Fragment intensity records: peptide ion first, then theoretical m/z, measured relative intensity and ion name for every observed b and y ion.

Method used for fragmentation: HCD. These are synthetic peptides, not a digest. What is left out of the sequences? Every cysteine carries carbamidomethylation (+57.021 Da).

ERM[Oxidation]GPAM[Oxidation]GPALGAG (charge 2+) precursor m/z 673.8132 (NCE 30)
* 147.076 [21%] [y2]
* 204.098 [21%] [y3]
* 317.182 [33%] [y4]
* 431.681 [18%] [b8²⁺]
* 480.207 [23%] [b9²⁺]
* 485.272 [14%] [y6]
* 490.208 [5%] [b4]
* 515.726 [100%] [b10²⁺]
* 542.293 [19%] [y7]
* 572.268 [54%] [b11²⁺]
* 587.261 [6%] [b5]
* 600.779 [60%] [b12²⁺]
* 636.297 [24%] [b13²⁺]
* 658.298 [18%] [b6]
* 689.329 [6%] [y8]
* 805.333 [36%] [b7]
* 862.355 [31%] [b8]
* 1030.444 [58%] [b10]
* 1143.529 [18%] [b11]
* 1200.550 [7%] [b12]

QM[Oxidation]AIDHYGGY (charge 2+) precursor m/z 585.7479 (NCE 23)
* 182.081 [41%] [y1]
* 239.103 [31%] [y2]
* 276.101 [21%] [b2]
* 296.124 [12%] [y3]
* 347.138 [5%] [b3]
* 356.658 [3%] [b6²⁺]
* 412.682 [2%] [y7²⁺]
* 438.189 [8%] [b7²⁺]
* 448.201 [8%] [y8²⁺]
* 459.187 [20%] [y4]
* 466.700 [10%] [b8²⁺]
* 495.211 [13%] [b9²⁺]
* 521.719 [6%] [y9²⁺]
* 575.249 [2%] [b5]
* 596.246 [14%] [y5]
* 711.273 [100%] [y6]
* 824.357 [33%] [y7]
* 875.372 [5%] [b7]
* 895.394 [70%] [y8]
* 932.393 [2%] [b8]
* 989.415 [3%] [b9]
* 1042.430 [4%] [y9]

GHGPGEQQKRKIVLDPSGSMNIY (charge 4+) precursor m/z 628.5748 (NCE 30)
* 182.081 [96%] [y1]
* 195.088 [62%] [b2]
* 252.109 [17%] [b3]
* 295.165 [18%] [y2]
* 535.226 [2%] [b6]
* 538.273 [1%] [b10²⁺]
* 548.637 [10%] [b15³⁺]
* 580.988 [1%] [b16³⁺]
* 609.999 [8%] [b17³⁺]
* 629.006 [21%] [b18³⁺]
* 658.017 [100%] [b19³⁺]
* 701.697 [29%] [b20³⁺]
* 702.705 [5%] [y18³⁺]
* 708.397 [4%] [b13²⁺]
* 739.711 [90%] [b21³⁺]
* 764.939 [6%] [b14²⁺]
* 777.406 [8%] [b22³⁺]
* 796.927 [1%] [y14²⁺]
* 822.452 [43%] [b15²⁺]
* 860.974 [3%] [y15²⁺]
* 914.495 [5%] [b17²⁺]
* 943.006 [7%] [b18²⁺]
* 986.522 [23%] [b19²⁺]
* 1052.042 [14%] [b20²⁺]
* 1109.063 [22%] [b21²⁺]
* 1643.898 [2%] [b15]

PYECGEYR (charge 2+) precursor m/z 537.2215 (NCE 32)
* 175.119 [7%] [y1]
* 261.123 [26%] [b2]
* 338.182 [23%] [y2]
* 342.642 [1%] [y5²⁺]
* 390.166 [10%] [b3]
* 467.225 [2%] [y3]
* 488.695 [2%] [y7²⁺]
* 524.246 [14%] [y4]
* 550.197 [2%] [b4]
* 684.277 [46%] [y5]
* 736.261 [2%] [b6]
* 813.320 [100%] [y6]
* 976.383 [93%] [y7]

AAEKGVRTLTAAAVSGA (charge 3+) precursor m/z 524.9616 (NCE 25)
* 143.081 [2%] [b2]
* 147.076 [34%] [y2]
* 234.108 [37%] [y3]
* 333.177 [3%] [y4]
* 514.298 [1%] [b10²⁺]
* 549.817 [4%] [b11²⁺]
* 585.336 [21%] [b12²⁺]
* 620.854 [100%] [b13²⁺]
* 670.388 [59%] [b14²⁺]
* 713.904 [39%] [b15²⁺]
* 742.415 [9%] [b16²⁺]
* 1098.627 [1%] [b11]
* 1240.701 [2%] [b13]

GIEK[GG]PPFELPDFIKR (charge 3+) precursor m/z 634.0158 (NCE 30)
* 171.113 [8%] [b2]
* 175.119 [4%] [y1]
* 282.187 [1%] [y4²⁺]
* 300.155 [2%] [b3]
* 388.227 [24%] [y6²⁺]
* 416.298 [1%] [y3]
* 444.769 [5%] [y7²⁺]
* 506.759 [2%] [b8²⁺]
* 509.290 [1%] [y8²⁺]
* 542.293 [9%] [b4]
* 563.366 [7%] [y4]
* 631.351 [8%] [y10²⁺]
* 639.346 [1%] [b5]
* 678.393 [5%] [y5]
* 679.877 [100%] [y11²⁺]
* 775.446 [43%] [y6]
* 800.946 [8%] [y12²⁺]
* 865.467 [3%] [y13²⁺]
* 883.467 [3%] [b7]
* 888.530 [5%] [y7]
* 1012.510 [11%] [b8]
* 1017.573 [5%] [y8]
* 1125.594 [4%] [b9]
* 1164.641 [2%] [y9]
* 1261.694 [2%] [y10]
* 1358.747 [4%] [y11]

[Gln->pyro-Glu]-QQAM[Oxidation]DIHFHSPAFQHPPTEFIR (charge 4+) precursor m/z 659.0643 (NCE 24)
* 175.119 [5%] [y1]
* 240.098 [30%] [b2]
* 311.135 [24%] [b3]
* 381.711 [4%] [y6²⁺]
* 430.237 [100%] [y7²⁺]
* 435.271 [2%] [y3]
* 458.170 [9%] [b4]
* 480.586 [10%] [y12³⁺]
* 498.767 [3%] [y8²⁺]
* 509.597 [4%] [y13³⁺]
* 554.237 [15%] [b9²⁺]
* 573.197 [13%] [b5]
* 592.263 [6%] [b15³⁺]
* 597.753 [23%] [b10²⁺]
* 604.306 [6%] [y15³⁺]
* 624.614 [2%] [b16³⁺]
* 636.330 [3%] [y10²⁺]
* 649.992 [16%] [y16³⁺]
* 665.362 [2%] [y5]
* 671.849 [4%] [y11²⁺]
* 686.281 [1%] [b6]
* 687.687 [8%] [y17³⁺]
* 720.375 [42%] [y12²⁺]
* 726.029 [11%] [y18³⁺]
* 762.414 [14%] [y6]
* 763.891 [14%] [y13²⁺]
* 775.041 [6%] [y19³⁺]
* 798.720 [6%] [y20³⁺]
* 819.362 [5%] [b14²⁺]
* 820.379 [8%] [b21³⁺]
* 823.340 [4%] [b7]
* 832.421 [3%] [y14²⁺]
* 859.467 [23%] [y7]
* 887.891 [8%] [b15²⁺]
* 996.526 [3%] [y8]
* 1107.468 [2%] [b9]
* 1194.500 [2%] [b10]

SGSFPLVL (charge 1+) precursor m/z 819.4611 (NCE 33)
* 145.061 [3%] [b2]
* 231.170 [31%] [y2]
* 232.093 [21%] [b3]
* 344.254 [4%] [y3]
* 379.161 [8%] [b4]
* 441.307 [100%] [y4]
* 476.214 [16%] [b5]
* 588.376 [7%] [y5]
* 589.298 [21%] [b6]
* 688.366 [11%] [b7]

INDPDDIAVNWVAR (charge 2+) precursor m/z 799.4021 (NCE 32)
* 175.119 [22%] [y1]
* 228.134 [11%] [b2]
* 246.156 [13%] [y2]
* 343.161 [17%] [b3]
* 345.224 [11%] [y3]
* 531.304 [13%] [y4]
* 628.325 [22%] [y11²⁺]
* 645.347 [35%] [y5]
* 670.268 [4%] [b6]
* 744.415 [40%] [y6]
* 783.352 [3%] [b7]
* 815.452 [100%] [y7]
* 928.536 [35%] [y8]
* 1043.563 [33%] [y9]
* 1158.590 [21%] [y10]
* 1255.643 [76%] [y11]
* 1370.670 [16%] [y12]
* 1484.713 [8%] [y13]

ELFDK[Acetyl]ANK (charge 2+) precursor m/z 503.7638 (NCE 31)
* 147.113 [13%] [y1]
* 243.134 [17%] [b2]
* 261.156 [31%] [y2]
* 309.166 [1%] [y5²⁺]
* 332.193 [32%] [y3]
* 373.690 [4%] [b6²⁺]
* 382.701 [33%] [y6²⁺]
* 439.243 [3%] [y7²⁺]
* 502.298 [43%] [y4]
* 617.325 [88%] [y5]
* 746.372 [3%] [b6]
* 764.394 [100%] [y6]
* 877.478 [4%] [y7]